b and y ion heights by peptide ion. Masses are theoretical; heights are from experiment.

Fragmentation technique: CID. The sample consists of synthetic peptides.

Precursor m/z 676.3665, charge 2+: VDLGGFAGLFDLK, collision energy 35
• 215.10 — 50 [b2+]
• 260.20 — 180 [y2+]
• 328.19 — 100 [b3+]
• 375.22 — 250 [y3+]
• 385.21 — 100 [b4+]
• 442.23 — 70 [b5+]
• 484.27 — 20 [y9++]
• 522.29 — 440 [y4+]
• 569.32 — 989 [y11++]
• 589.30 — 330 [b6+]
• 626.83 — 70 [y12++]
• 635.38 — 130 [y5+]
• 660.34 — 440 [b7+]
• 692.40 — 999 [y6+]
• 717.36 — 60 [b8+]
• 763.43 — 959 [y7+]
• 830.44 — 220 [b9+]
• 910.50 — 340 [y8+]
• 967.52 — 490 [y9+]
• 977.51 — 170 [b10+]
• 1024.55 — 959 [y10+]
• 1092.54 — 290 [b11+]
• 1137.63 — 230 [y11+]
• 1205.62 — 150 [b12+]
• 1252.66 — 50 [y12+]

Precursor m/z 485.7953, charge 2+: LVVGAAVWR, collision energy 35
• 175.12 — 10 [y1+]
• 213.16 — 350 [b2+]
• 312.23 — 90 [b3+]
• 361.20 — 90 [y2+]
• 369.25 — 30 [b4+]
• 379.72 — 250 [y7++]
• 440.29 — 90 [b5+]
• 460.27 — 100 [y3+]
• 511.32 — 70 [b6+]
• 531.30 — 150 [y4+]
• 602.34 — 80 [y5+]
• 610.39 — 70 [b7+]
• 659.36 — 390 [y6+]
• 758.43 — 999 [y7+]
• 796.47 — 20 [b8+]

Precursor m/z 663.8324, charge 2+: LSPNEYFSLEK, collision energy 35
• 476.27 — 10 [y4+]
• 563.77 — 999 [y9++]
• 607.29 — 40 [y10++]
• 623.34 — 10 [y5+]
• 786.40 — 30 [y6+]
• 915.45 — 10 [y7+]
• 1126.54 — 80 [y9+]

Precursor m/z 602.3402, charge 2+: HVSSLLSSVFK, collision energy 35
• 237.13 — 310 [b2+]
• 294.18 — 60 [y2+]
• 324.17 — 10 [b3+]
• 393.25 — 20 [y3+]
• 480.28 — 30 [y4+]
• 524.28 — 30 [b5+]
• 567.31 — 60 [y5+]
• 637.37 — 40 [b6+]
• 680.40 — 70 [y6+]
• 724.40 — 20 [b7+]
• 793.48 — 60 [y7+]
• 811.43 — 10 [b8+]
• 880.51 — 70 [y8+]
• 910.50 — 40 [b9+]
• 967.55 — 999 [y9+]
• 1057.57 — 40 [b10+]
• 1066.61 — 130 [y10+]

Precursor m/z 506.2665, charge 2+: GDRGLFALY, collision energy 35
• 182.08 — 430 [y1+]
• 295.17 — 230 [y2+]
• 329.16 — 20 [b3+]
• 359.19 — 50 [b7++]
• 366.20 — 60 [y3+]
• 415.73 — 999 [b8++]
• 477.76 — 70 [y8++]
• 499.26 — 80 [b5+]
• 513.27 — 20 [y4+]
• 646.33 — 150 [b6+]
• 683.38 — 20 [y6+]
• 717.37 — 360 [b7+]
• 830.45 — 999 [b8+]